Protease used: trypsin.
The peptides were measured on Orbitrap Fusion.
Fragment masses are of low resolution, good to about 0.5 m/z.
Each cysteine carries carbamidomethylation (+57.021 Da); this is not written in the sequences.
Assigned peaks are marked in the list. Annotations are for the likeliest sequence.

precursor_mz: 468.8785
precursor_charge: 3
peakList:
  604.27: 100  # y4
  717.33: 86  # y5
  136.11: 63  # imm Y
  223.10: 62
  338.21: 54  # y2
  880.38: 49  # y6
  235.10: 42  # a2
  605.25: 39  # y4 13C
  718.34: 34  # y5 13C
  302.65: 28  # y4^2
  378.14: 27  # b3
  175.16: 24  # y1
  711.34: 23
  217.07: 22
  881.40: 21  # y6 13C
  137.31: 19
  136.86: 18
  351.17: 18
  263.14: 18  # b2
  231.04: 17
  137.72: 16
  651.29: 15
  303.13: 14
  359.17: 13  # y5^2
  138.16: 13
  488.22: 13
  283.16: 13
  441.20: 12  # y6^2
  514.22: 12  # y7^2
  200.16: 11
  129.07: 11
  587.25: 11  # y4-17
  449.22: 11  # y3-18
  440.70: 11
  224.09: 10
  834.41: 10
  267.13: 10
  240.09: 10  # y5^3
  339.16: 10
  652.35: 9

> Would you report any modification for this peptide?
The answer is no.

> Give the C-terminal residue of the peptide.
R, arginine.

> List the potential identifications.
  FDDFYLHEYR | 99%

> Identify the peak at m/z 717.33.
Ion y5 is the peak at m/z 717.33: the last 5 residues (LHEYR), charge 1+.

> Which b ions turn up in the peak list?
b2 and b3.

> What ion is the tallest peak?
For m/z 604.27, the assignment is y4: the last 4 residues (HEYR), charge 1+.